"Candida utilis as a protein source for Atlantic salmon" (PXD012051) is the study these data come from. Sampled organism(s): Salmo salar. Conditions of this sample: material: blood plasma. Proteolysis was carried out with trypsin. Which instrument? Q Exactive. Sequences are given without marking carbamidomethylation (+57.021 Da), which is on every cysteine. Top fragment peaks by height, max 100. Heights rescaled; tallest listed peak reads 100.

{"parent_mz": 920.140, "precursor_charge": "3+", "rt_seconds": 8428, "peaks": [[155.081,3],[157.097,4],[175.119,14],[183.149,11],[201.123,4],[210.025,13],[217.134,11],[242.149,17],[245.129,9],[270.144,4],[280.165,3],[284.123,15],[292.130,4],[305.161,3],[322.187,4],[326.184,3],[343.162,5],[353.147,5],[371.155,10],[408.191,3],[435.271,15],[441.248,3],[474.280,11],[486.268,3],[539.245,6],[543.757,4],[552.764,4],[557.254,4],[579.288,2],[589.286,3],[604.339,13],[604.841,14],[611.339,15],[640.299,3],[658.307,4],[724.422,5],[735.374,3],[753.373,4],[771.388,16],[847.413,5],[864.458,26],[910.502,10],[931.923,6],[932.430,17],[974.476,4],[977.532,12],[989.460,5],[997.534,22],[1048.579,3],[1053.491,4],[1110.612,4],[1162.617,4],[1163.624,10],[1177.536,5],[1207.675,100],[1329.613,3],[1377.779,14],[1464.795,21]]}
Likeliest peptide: SPGESVTLYCTVSGLPLSWLHWIR (99%)
Chemical formula: C127H192N32O35S
Backbone bonds with an ion: 14 of 23
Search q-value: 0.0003
Protein's organism: Salmo salar
What each peak is: [(155.081, "PG internal"), (157.097, "a2+"), (175.119, "y1+"), (201.123, "VT internal"), (284.123, "PGE internal"), (343.162, "a4+"), (353.147, "b4-H2O+"), (371.155, "b4+"), (474.280, "y3+"), (539.245, "b6-H2O+"), (557.254, "b6+"), (604.339, "y9++"), (604.841, "y9++ isotope"), (611.339, "y4+"), (640.299, "b7-H2O+"), (658.307, "b7+"), (724.422, "y5+"), (753.373, "b8-H2O+"), (771.388, "b8+"), (910.502, "y6+"), (997.534, "y7+"), (1110.612, "y8+"), (1207.675, "y9+"), (1377.779, "y11+"), (1464.795, "y12+")]